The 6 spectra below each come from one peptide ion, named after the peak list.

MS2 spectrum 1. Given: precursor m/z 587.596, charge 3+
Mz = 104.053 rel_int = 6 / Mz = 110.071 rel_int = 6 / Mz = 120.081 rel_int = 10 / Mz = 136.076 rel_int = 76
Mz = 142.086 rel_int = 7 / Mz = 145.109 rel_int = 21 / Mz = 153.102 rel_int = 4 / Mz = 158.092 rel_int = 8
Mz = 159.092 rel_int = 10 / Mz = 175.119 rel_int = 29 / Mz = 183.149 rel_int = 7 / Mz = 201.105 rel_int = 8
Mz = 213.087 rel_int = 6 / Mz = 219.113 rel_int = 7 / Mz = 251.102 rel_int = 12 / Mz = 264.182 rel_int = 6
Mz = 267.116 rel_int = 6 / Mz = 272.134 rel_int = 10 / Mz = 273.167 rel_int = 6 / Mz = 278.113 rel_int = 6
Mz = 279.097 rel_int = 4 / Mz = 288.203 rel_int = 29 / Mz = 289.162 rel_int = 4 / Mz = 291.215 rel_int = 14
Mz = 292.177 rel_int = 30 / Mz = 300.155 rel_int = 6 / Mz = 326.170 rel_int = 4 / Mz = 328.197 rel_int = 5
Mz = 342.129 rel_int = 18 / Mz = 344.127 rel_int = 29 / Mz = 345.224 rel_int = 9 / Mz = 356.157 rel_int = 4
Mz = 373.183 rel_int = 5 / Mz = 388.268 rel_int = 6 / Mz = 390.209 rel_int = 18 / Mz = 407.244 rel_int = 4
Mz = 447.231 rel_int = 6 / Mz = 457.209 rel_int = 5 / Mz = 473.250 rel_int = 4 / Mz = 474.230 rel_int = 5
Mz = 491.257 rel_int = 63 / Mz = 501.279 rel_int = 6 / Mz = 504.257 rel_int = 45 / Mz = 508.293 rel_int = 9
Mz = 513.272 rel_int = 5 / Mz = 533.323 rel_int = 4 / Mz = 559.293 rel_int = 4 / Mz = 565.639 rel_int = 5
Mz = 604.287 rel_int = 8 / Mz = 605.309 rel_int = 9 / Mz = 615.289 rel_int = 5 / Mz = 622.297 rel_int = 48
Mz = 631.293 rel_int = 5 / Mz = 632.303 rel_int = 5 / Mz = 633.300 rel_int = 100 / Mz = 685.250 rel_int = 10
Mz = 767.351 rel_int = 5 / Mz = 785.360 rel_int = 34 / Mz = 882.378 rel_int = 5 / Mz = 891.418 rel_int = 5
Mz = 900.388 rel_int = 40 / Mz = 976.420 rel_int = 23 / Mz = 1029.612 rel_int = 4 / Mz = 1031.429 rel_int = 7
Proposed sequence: [+144.1021]-FPDEPMDYMTTNR, 99%
Calculated mass: 1759.7667 Da; Bonds covered: 11 of 12; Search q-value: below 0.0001
Interpreted peaks:
104.053: immonium M
120.081: immonium F
136.076: immonium Y
145.109: whole tag
158.092: y1-NH3
175.119: y1
213.087: int. PD
251.102: int. DY-CO
264.182: a1
272.134: y2-NH3
279.097: int. DY
289.162: y2
292.177: b1
342.129: int. PDE
344.127: int. PMD
373.183: y3-NH3
390.209: y3
473.250: y4-H2O
474.230: y4-NH3
491.257: y4
504.257: b3
604.287: y5-H2O
605.309: a4
615.289: b4-H2O
622.297: y5
633.300: b4
685.250: int. PDEPMD
767.351: y6-H2O
785.360: y6
882.378: y7-H2O
900.388: y7
976.420: b7
1031.429: y8

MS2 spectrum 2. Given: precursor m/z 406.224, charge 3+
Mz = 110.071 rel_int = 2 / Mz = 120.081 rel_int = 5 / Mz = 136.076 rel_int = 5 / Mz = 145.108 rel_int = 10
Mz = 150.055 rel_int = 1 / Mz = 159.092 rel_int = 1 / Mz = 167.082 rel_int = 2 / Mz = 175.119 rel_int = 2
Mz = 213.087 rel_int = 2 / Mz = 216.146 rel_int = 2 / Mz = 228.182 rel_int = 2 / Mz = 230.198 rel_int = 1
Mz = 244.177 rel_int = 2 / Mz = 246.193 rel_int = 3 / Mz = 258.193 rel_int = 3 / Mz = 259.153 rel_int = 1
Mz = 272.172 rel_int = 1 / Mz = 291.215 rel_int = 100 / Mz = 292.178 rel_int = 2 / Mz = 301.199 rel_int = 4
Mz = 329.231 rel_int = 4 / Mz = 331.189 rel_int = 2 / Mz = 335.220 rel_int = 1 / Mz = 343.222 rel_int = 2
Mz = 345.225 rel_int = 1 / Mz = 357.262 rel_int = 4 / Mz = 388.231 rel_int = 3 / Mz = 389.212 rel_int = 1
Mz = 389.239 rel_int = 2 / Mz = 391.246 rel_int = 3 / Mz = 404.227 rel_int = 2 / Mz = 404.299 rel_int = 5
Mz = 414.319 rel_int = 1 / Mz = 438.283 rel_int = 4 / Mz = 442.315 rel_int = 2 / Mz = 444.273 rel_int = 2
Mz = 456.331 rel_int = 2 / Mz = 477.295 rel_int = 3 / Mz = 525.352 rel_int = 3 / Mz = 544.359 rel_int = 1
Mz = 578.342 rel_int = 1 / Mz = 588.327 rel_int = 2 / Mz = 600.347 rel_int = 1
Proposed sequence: [+144.1021]-VFMQEFK[+144.1021], 85%; else anything else, 15%
Calculated mass: 1215.6566 Da; Bonds covered: 4 of 6; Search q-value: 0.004
Interpreted peaks:
120.081: immonium F
145.108: whole tag
244.177: b1
291.215: y1
391.246: b2
438.283: y2

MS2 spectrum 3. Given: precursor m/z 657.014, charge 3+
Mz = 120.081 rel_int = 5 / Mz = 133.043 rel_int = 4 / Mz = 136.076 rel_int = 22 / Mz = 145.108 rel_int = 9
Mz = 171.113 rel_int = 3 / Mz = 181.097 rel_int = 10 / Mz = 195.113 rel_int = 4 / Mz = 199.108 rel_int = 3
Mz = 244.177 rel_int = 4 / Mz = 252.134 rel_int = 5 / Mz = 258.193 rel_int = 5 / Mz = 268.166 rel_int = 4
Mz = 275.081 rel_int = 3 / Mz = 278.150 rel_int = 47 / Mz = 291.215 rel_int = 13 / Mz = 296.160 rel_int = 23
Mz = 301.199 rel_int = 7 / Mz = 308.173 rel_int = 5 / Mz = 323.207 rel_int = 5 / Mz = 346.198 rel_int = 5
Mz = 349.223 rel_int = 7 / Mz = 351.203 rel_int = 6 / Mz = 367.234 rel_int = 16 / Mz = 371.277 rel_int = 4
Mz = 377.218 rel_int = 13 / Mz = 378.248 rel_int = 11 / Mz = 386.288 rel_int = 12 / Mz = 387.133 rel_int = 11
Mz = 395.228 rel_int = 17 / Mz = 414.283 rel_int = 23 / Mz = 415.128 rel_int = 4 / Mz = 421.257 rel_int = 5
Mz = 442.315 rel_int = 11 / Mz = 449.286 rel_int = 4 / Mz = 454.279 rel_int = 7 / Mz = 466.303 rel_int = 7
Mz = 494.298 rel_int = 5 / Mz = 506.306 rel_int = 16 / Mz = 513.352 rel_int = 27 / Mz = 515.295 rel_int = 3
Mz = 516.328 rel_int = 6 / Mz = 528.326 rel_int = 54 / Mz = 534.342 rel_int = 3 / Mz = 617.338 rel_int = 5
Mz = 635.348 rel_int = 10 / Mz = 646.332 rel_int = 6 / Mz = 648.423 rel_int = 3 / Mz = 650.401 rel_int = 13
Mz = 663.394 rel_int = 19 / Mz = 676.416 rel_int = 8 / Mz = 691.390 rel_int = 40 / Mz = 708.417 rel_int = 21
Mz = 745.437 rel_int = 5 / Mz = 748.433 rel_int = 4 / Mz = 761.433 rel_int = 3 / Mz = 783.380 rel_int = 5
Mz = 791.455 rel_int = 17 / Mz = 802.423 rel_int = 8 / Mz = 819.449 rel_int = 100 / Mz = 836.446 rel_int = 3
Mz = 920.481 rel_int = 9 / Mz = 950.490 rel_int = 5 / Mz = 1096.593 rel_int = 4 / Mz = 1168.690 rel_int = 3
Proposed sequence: [+144.1021]-LIAAYC[+57.0215]NVGDIEGASK[+144.1021], 99%
Calculated mass: 1968.0230 Da; Bonds covered: 14 of 15; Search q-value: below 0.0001
Interpreted peaks:
133.043: immonium C(cam)
136.076: immonium Y
145.108: whole tag
258.193: b1
291.215: y1
371.277: b2
378.248: y2
442.315: b3
449.286: y3
506.306: y4
513.352: b4
617.338: y5-H2O
635.348: y5
648.423: a5
676.416: b5
748.433: y6
836.446: b6
920.481: y8
950.490: b7

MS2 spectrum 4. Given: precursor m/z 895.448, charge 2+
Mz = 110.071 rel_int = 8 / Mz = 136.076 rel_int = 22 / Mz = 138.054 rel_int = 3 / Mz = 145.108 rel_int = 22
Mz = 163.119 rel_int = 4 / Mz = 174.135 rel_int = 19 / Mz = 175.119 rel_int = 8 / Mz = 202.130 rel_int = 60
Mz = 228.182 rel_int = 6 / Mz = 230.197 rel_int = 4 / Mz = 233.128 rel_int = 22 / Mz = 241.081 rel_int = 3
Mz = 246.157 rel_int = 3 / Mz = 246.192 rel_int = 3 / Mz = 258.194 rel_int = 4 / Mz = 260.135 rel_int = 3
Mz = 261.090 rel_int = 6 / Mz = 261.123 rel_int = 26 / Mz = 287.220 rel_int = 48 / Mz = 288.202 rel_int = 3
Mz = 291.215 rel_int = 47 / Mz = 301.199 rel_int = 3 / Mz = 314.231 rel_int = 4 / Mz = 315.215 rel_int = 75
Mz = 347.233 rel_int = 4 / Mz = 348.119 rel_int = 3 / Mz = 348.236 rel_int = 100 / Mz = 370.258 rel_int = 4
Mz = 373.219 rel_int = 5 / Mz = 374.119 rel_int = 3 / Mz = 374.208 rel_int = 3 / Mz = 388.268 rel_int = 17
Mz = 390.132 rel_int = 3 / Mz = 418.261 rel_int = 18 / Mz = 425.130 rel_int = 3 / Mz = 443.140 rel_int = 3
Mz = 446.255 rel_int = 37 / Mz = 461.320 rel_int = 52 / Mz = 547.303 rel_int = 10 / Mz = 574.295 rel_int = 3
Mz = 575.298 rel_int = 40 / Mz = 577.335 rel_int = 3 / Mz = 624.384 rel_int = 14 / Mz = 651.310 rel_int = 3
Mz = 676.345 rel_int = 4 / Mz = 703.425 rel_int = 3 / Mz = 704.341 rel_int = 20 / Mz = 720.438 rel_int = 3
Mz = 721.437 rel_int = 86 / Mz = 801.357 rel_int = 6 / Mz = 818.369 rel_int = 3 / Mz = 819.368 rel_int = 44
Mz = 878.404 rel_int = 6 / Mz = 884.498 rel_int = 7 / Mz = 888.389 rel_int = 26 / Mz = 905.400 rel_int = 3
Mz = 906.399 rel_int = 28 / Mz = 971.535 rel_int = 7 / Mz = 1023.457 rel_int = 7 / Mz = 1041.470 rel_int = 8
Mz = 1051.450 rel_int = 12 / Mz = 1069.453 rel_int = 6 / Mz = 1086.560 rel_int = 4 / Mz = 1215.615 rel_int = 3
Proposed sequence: [+144.1021]-GIMEEDSYPYIGK[+144.1021], 99%
Calculated mass: 1788.8848 Da; Bonds covered: 12 of 12; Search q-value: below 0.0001
Interpreted peaks:
136.076: immonium Y
145.108: whole tag
174.135: a1
202.130: b1
233.128: int. YP-CO
261.090: int. ME
261.123: int. YP
287.220: a2
291.215: y1
315.215: b2
348.236: y2
374.119: int. EED
374.208: int. PYI
390.132: int. MEE
418.261: a3
446.255: b3
461.320: y3
547.303: a4
575.298: b4
624.384: y4
676.345: a5
704.341: b5
721.437: y5
801.357: b6-H2O
819.368: b6
878.404: a7
884.498: y6
888.389: b7-H2O
906.399: b7
971.535: y7
1051.450: b8-H2O
1086.560: y8

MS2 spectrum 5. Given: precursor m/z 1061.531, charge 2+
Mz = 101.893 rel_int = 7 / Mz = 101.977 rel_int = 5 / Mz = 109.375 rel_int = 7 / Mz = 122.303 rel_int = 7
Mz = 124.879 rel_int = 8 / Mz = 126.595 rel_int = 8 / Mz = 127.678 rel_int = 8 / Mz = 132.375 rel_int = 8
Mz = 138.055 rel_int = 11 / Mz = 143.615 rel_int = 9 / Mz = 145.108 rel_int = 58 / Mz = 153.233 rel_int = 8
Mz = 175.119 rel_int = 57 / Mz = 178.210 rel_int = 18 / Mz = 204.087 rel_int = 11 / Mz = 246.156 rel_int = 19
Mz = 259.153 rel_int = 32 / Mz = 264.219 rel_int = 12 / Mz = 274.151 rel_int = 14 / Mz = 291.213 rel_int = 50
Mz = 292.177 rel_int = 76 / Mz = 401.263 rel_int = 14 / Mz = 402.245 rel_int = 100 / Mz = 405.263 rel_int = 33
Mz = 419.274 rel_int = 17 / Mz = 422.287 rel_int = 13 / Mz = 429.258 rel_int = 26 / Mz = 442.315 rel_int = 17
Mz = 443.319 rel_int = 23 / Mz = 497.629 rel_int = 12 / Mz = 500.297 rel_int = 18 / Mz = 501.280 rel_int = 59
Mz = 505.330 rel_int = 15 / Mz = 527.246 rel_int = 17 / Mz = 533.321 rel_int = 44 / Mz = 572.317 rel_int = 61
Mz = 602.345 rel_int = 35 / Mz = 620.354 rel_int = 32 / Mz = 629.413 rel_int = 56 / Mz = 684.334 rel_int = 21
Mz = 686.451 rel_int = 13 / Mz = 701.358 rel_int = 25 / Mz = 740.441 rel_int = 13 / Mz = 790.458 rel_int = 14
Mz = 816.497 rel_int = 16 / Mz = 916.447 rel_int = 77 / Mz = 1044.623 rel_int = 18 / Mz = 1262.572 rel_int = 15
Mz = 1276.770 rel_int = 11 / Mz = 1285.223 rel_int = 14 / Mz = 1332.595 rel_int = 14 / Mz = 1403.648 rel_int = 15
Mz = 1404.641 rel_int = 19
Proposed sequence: [+144.1021]-FLQSVAATEDSQPSDNLR, 99%
Calculated mass: 2121.0460 Da; Bonds covered: 10 of 17; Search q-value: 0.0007
Interpreted peaks:
145.108: whole tag
175.119: y1
292.177: b1
402.245: y3
405.263: b2
505.330: a3
527.246: int. PSDNL
533.321: b3
602.345: b4-H2O
620.354: b4
684.334: y6-NH3
701.358: y6
790.458: b6
916.447: y8
1332.595: y12
1403.648: y13
1404.641: y13 isotope

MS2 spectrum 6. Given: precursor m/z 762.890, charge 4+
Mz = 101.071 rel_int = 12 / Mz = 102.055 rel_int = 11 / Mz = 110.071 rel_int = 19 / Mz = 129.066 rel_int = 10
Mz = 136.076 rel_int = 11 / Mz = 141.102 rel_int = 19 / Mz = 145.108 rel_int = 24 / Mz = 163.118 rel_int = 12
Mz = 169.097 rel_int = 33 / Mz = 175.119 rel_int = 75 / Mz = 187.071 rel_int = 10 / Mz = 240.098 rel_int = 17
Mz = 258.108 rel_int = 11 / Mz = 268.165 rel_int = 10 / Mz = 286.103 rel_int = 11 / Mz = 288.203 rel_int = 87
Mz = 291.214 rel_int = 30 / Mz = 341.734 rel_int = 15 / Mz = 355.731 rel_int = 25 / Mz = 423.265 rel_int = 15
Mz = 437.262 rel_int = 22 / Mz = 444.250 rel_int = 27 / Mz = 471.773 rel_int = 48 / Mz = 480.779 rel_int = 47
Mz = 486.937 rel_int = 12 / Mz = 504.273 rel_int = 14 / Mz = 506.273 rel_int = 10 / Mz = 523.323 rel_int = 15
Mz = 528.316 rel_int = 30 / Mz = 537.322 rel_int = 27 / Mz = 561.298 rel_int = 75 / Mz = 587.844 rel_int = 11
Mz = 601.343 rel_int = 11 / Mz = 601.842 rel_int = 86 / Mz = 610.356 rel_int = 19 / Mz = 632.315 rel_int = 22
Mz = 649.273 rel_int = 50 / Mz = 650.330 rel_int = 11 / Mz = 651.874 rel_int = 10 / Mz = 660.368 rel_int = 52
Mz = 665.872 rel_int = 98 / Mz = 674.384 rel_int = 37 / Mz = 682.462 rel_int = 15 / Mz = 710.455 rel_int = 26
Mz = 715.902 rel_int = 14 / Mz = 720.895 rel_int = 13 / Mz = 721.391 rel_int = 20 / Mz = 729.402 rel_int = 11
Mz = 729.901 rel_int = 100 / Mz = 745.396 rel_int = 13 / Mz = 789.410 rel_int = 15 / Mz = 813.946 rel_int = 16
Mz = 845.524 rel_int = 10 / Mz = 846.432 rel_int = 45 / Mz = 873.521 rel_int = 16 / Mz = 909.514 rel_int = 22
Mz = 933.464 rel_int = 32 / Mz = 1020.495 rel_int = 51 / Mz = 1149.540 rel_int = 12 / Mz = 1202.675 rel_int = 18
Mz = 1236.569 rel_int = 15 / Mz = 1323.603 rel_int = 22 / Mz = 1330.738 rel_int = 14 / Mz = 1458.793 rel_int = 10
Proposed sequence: [+144.1021]-K[+144.1021]VGHYSLEQQPAVSSESSGEVGSLER, 99%
Calculated mass: 3047.5403 Da; Bonds covered: 19 of 25; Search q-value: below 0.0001
Interpreted peaks:
101.071: immonium Q
102.055: immonium E
110.071: immonium H
136.076: immonium Y
141.102: int. PA-CO
145.108: whole tag
169.097: int. PA
175.119: y1
187.071: int. GE
240.098: int. EQ-H2O
258.108: int. EQ
268.165: int. PAV
355.731: b4(2+)
437.262: b5(2+)
444.250: b9(3+)
471.773: b6-H2O(2+)
480.779: b6(2+)
486.937: b10(3+)
504.273: y4
528.316: b7-H2O(2+)
537.322: b7(2+)
561.298: y5
601.842: b8(2+)
660.368: y6
665.872: b9(2+)
682.462: a4
710.455: b4
720.895: b10-H2O(2+)
721.391: b10-NH3(2+)
729.901: b10(2+)
789.410: y7
813.946: b12(2+)
845.524: a5
846.432: y8
873.521: b5
933.464: y9
1020.495: y10
1149.540: y11
1202.675: b8
1236.569: y12
1323.603: y13
1330.738: b9
1458.793: b10

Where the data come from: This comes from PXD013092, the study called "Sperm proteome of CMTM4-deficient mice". organism=Mus musculus. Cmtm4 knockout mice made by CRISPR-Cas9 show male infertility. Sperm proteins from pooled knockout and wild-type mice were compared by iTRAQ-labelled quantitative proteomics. Recorded for this sample: material: sperm; itraq mix: Cmtm4 knockout and wild type. The peptides come from proteins digested with trypsin. The spectra were recorded on Q Exactive.